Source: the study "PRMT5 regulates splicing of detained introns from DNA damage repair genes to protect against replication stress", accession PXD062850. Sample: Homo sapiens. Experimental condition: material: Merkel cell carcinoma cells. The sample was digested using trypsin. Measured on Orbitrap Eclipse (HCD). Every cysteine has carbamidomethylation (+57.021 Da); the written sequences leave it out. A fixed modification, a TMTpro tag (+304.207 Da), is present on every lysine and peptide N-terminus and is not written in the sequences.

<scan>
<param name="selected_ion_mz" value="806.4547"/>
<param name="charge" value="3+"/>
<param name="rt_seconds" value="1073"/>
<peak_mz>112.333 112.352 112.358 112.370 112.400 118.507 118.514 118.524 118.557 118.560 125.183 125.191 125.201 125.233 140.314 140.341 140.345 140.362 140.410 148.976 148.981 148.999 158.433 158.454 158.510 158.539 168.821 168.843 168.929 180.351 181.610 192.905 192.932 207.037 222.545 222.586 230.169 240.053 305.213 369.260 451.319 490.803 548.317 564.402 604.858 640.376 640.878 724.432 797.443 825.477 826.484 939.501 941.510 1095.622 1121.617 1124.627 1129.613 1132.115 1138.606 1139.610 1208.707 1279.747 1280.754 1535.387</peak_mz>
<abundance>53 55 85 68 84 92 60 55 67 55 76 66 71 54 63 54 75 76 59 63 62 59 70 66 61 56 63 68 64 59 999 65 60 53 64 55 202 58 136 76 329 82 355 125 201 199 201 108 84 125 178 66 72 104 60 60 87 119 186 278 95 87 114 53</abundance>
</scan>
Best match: KQDDLAPSETCLK (0.99)
Mods: only the fixed ones | Chemical formula: C86[13C]21H180N20[15N]6O33S | Theoretical neutral mass: 2416.3453 Da | Mass error: -1.3 ppm | Explained intensity: 36% | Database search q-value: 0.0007 | Protein match: Terminal uridylyltransferase 4 (TUT4, Q5TAX3) | Residues: 815-827 | Species: Homo sapiens | Observed mass: 2416.342 Da | Order not fixed by the main ion series: Q2-D3, P7-E9
Labelled peaks:
305.213,intact tag
369.260,b1++
451.319,y1
490.803,b3++
548.317,b4++
564.402,y2
604.858,b5++
640.376,b6++
640.878,b6++ M+1
724.432,y3
825.477,y4
1095.622,b4
1138.606,y7
1208.707,b5
1279.747,b6
1280.754,b6 M+1